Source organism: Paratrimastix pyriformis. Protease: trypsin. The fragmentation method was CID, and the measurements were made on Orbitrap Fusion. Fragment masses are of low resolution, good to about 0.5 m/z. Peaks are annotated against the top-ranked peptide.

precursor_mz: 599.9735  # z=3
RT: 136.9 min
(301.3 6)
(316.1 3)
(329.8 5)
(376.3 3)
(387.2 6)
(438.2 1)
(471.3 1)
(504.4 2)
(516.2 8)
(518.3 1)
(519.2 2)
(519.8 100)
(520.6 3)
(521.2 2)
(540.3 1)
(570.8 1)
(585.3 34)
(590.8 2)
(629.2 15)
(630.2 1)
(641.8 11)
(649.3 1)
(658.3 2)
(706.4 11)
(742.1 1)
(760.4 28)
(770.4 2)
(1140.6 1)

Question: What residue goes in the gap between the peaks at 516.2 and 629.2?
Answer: A residue mass of 113.1, that of leucine or isoleucine (L/I), matches the observed gap of 113.0.

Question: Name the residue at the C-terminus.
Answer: Lysine (K)

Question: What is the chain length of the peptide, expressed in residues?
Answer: The peptide is 14 residues long.

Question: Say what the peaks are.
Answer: 376.3 [y1 +K(+229.16)], 504.4 [y2 +Q], 301.3 [y3²⁺ +P], 329.8 [y4²⁺ +G], 519.8 [y7²⁺ +PPW], 585.3 [y8²⁺ +M], 641.8 [y9²⁺ +L], 706.4 [y10²⁺ +E], 770.4 [y12²⁺ +GA], 316.1 [b3 +(+42.01)-SEG], 387.2 [b4 +A], 516.2 [b5 +E], 629.2 [b6 +L], 760.4 [b7 +M], 1140.6 [b10 +PPW], 630.2 [b6 iso1]

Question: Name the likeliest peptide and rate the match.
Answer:
  (+42.01)-SEGAELMPPWGPQK(+229.16)	secure

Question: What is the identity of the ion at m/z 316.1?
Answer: Assignment for m/z 316.1: b3, i.e. the first 3 residues (SEG), charge 1+.

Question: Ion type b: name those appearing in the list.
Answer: b3, b4, b5, b6, b7 and b10.

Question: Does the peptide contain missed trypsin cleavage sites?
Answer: Zero.

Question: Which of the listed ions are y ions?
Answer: y1, y2, y3, y4, y7, y8, y9, y10 and y12.